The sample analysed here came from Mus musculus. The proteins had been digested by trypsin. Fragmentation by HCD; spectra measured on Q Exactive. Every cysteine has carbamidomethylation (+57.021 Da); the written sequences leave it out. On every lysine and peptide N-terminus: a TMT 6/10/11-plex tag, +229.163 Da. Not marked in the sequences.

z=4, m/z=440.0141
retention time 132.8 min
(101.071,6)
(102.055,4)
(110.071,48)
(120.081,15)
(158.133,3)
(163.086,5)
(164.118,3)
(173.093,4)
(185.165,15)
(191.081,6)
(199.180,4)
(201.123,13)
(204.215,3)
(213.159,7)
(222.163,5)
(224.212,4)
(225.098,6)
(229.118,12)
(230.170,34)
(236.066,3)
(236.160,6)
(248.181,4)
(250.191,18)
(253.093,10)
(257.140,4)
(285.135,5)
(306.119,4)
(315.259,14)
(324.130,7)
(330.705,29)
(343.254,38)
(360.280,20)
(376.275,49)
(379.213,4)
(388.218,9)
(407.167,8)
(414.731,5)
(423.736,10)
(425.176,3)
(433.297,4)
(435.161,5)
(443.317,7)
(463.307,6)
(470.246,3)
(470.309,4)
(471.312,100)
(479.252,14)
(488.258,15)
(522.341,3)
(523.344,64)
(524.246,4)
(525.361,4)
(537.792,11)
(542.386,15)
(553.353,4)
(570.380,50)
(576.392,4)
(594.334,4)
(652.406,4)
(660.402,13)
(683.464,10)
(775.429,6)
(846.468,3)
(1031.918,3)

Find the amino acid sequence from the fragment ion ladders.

Neutral mass 1756.027 Da (precursor m/z 440.0141, 4+).

y ions in order from the C-terminus, measured from water plus a proton (19.018):
y1 376.275: +357.257 = K(+229.16)
y2 523.344: +147.069 = F
y3 660.402: +137.058 = H
y4 775.429: +115.027 = D
y5 846.468: +71.039 = A
Going from the last y ion to the whole peptide (MH+): 910.57 = an unresolved gap

b series, read from the N-terminus, starting from a proton (1.007):
b1 343.254: +342.247 = L/I with the terminal +229.16
b2 471.312: +128.058 = Q
b3 570.380: +99.068 = V
b4 683.464: +113.084 = L/I

Given the precursor mass, the b ion at 683.464 and the y ion at 846.468 break bonds that are 228.11 apart: a gap that fits D + L/I, or E + V, or M + P (order open)

Sequence with mass gaps: LQVL<gap 228.11>ADHFK. Each L may be isoleucine.

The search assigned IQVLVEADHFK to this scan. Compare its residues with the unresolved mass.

228.11: VE, 228.111 by calculation
The peptide's calculated mass is 1756.029 Da.

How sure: confident
Marked peaks: 376.275 = y1; 523.344 = y2; 660.402 = y3; 330.705 = y3++; 775.429 = y4; 388.218 = y4++; 846.468 = y5; 423.736 = y5++; 488.258 = y6++; 537.792 = y7++; 594.334 = y8++; 343.254 = b1; 471.312 = b2; 570.380 = b3; 683.464 = b4; 379.213 = y4-H2O++; 414.731 = y5-H2O++; 479.252 = y6-H2O++; 553.353 = b3-NH3; 315.259 = a1; 443.317 = a2; 542.386 = a3; 185.165 = int VL-CO; 201.123 = int VE-CO; 213.159 = int VL; 225.098 = int DH-CO; 229.118 = int VE; 253.093 = int DH; 257.140 = int HF-CO; 285.135 = int HF; 324.130 = int ADH; 101.071 = imm(Q); 102.055 = imm(E); 110.071 = imm(H); 120.081 = imm(F); 230.170 = tag ion